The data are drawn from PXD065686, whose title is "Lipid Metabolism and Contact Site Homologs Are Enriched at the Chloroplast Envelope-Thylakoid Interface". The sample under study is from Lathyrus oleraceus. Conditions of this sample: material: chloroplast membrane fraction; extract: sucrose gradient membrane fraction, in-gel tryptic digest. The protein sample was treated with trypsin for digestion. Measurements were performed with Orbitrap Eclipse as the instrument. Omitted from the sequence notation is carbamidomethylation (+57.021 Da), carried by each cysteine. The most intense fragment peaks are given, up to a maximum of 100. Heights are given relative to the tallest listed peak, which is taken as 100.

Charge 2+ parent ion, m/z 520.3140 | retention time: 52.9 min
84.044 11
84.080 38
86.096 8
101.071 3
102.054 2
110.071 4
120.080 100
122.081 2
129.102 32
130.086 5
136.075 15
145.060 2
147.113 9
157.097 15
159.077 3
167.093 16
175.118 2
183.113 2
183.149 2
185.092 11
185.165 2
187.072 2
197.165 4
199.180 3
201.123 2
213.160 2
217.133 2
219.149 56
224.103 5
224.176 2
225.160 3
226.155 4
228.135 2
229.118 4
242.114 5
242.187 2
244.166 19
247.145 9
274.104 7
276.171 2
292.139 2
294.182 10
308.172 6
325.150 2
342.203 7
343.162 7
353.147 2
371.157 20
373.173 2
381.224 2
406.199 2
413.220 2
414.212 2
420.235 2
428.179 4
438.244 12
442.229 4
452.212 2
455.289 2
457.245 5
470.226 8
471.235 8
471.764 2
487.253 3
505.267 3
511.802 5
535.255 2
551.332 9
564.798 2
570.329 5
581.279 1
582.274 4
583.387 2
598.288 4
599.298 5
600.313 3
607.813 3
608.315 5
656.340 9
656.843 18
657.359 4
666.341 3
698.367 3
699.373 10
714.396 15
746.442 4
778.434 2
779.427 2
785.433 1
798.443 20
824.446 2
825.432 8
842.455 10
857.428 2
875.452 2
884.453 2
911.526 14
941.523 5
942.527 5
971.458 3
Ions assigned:
ion	m/z
immonium F	120.080
immonium K-NH3	84.080
y1-H2O	129.102
y6	798.443
immonium Y	136.075
y7	911.526
immonium E-H2O	84.044
y2	294.182
y5	699.373
y1	147.113
immonium L/I	86.096
internal-LVE	342.203
y4	570.329
y1-NH3	130.086
y3	457.245
parent-NH3^2+	511.802
b6	746.442
b2-NH3	225.160
internal-VELY	505.267
b2	242.187
b5	583.387
y2-H2O	276.171
internal-LVEL	455.289
internal-ELY	406.199
immonium E	102.054
b2-H2O	224.176
Possible sequences:
#1 KLVELYFK: very strong, 99%
Elemental formula: C52H82N10O12; Theoretical neutral mass: 1038.6114 Da; Share of listed intensity explained: 43%; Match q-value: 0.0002; Source protein: Lipocalin/cytosolic fatty-acid binding domain-containing protein (KIW84_020379, A0A9D4YAG4); Location: 324-331; Protein's organism: Pisum sativum; Neutral mass: 1038.613 Da